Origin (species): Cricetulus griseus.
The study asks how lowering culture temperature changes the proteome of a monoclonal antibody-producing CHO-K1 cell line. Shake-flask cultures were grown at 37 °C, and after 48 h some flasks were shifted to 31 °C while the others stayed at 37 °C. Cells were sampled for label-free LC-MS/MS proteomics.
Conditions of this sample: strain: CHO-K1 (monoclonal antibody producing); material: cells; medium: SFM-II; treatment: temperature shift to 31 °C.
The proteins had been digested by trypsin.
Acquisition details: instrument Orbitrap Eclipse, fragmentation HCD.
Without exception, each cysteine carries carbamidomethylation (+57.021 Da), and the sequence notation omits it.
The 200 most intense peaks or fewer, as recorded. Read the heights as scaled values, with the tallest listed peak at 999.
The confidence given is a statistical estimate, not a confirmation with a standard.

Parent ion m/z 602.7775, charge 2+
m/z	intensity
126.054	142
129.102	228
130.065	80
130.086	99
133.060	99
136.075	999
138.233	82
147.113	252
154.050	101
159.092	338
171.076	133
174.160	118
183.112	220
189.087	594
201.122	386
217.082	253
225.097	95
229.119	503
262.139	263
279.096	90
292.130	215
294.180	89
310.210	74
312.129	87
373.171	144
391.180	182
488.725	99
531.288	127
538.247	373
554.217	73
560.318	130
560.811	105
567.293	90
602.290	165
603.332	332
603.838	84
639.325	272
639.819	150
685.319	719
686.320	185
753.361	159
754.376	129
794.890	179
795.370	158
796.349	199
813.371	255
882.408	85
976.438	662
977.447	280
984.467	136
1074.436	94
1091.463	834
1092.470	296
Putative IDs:
1. IDYQFFEDK - very strong, 99%
Precursor mass error: -3.6 ppm | Explained intensity: 61% | Bond coverage: 8 of 8 | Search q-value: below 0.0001
Marked peaks:
129.102,y1-H2O
130.086,y1-NH3
136.075,immonium Y
147.113,y1
201.122,a2
229.119,b2
262.139,y2
279.096,internal DY
292.130,internal YQ
373.171,y3-H2O
391.180,y3
488.725,y7++
538.247,y4
685.319,y5
686.320,y5 M+1
795.370,y6-H2O
796.349,y6-NH3
813.371,y6
976.438,y7
977.447,y7 M+1
1074.436,y8-NH3
1091.463,y8
1092.470,y8 M+1